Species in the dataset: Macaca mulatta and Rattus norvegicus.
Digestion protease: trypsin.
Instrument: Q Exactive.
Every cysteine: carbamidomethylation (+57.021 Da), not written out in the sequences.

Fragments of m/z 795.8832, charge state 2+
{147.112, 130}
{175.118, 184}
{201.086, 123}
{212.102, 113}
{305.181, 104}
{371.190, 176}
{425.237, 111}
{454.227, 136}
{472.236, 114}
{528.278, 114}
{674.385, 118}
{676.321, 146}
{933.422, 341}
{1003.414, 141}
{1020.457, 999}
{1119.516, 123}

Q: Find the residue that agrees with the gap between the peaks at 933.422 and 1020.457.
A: The gap is 87.035, which matches serine (S), residue mass 87.032.

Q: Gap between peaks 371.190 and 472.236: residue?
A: Gap of 101.046 observed, consistent with residue mass 101.048 for threonine (T).

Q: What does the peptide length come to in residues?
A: 15 residues.

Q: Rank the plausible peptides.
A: LEQTVSGAEEQNTGK, 99%

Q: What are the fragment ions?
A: {"147.112": "y1", "201.086": "int. AE", "305.181": "y3", "371.190": "b3", "454.227": "b4-H2O", "472.236": "b4", "676.321": "y6", "933.422": "y9", "1003.414": "y10-NH3", "1020.457": "y10", "1119.516": "y11"}

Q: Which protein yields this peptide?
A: Phosphatase and actin regulator (EGK_15286, G7MQ75, Macaca mulatta), residues 302 to 316.

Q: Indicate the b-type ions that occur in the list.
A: b3 and b4.